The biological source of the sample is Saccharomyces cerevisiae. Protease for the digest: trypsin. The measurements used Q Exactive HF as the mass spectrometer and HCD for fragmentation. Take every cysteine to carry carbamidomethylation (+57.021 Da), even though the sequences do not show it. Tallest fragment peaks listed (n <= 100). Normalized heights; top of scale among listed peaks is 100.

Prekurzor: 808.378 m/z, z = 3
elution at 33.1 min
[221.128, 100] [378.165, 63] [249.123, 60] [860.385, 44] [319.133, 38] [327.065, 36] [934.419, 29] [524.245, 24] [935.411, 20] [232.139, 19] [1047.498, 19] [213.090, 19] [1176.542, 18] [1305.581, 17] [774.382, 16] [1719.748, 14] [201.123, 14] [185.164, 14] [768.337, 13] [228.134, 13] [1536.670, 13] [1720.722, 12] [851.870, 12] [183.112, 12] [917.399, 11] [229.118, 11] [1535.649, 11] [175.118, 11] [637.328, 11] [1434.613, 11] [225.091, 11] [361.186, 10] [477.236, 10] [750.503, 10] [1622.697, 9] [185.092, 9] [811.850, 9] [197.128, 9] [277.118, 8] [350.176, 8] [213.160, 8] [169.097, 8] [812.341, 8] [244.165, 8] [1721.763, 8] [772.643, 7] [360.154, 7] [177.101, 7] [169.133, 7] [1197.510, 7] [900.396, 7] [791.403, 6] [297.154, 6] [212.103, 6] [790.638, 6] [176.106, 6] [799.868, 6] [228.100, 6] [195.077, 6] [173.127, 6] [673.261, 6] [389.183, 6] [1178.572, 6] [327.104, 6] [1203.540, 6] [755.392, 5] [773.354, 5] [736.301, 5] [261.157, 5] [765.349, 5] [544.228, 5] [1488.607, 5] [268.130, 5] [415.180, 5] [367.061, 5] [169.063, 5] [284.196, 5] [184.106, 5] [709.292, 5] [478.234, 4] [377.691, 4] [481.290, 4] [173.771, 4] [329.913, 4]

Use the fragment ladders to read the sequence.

The precursor sits at m/z 808.378 with charge 3+, so the neutral mass is 2422.112 Da.

y series, reading in from the C-terminus, initial value water plus a proton (19.018):
y1 175.118: +156.100 = R
y2 232.139: +57.021 = G
y3 361.186: +129.047 = E
y4 524.245: +163.059 = Y
y5 637.328: +113.083 = L/I
y6 774.382: +137.054 = H
y7 934.419: +160.037 = C(+57.02)
y8 1047.498: +113.079 = L/I
y9 1176.542: +129.044 = E
y10 1305.581: +129.039 = E
y11 1434.613: +129.032 = E
y12 1535.649: +101.036 = T
y13 1622.697: +87.048 = S
y14 1719.748: +97.051 = P
From the final y ion to the whole peptide (MH+): 703.37 = an unread stretch

b ladder, starting at 1.007 for a proton, read from the N-terminus:
b2 249.123: +248.116 = possibly F + T
b3 378.165: +129.042 = E
b4 477.236: +99.071 = V

b 477.236 plus y 1719.748 differs from the neutral mass plus two protons by 227.14 = possibly A + R, or L/I + N, or Q + V

Putting the steps together: <gap 248.116>EV<gap 227.14>PSTEEELCHLYEGR. This is not a full sequence. Read L as L or I.

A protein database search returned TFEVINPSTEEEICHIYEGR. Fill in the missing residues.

The gap of 248.116 is TF, calculated 248.116.
The gap of 227.14 is IN, calculated 227.127.
The peptide's calculated mass is 2422.111 Da.

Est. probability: 99%
Peak assignments: a2+ at 221.128; b3+ at 378.165; b2+ at 249.123; y14++ at 860.385; y7+ at 934.419; y4+ at 524.245; y2+ at 232.139; y8+ at 1047.498; y9+ at 1176.542; y10+ at 1305.581; y6+ at 774.382; y14+ at 1719.748; internal-EV-CO at 201.123; internal-VI-CO at 185.164; y12++ at 768.337; internal-IN at 228.134; y14-NH3++ at 851.870; y15++ at 917.399; internal-EV at 229.118; y12+ at 1535.649; y1+ at 175.118; y5+ at 637.328; y11+ at 1434.613; y3+ at 361.186; b4+ at 477.236; y13+ at 1622.697; internal-PS at 185.092; y13++ at 811.850; internal-FE at 277.118; a3+ at 350.176; internal-VI at 213.160; b3-H2O+ at 360.154; internal-NP at 212.103; internal-PSTEEE at 673.261; internal-PSTE at 415.180; internal-NP-CO at 184.106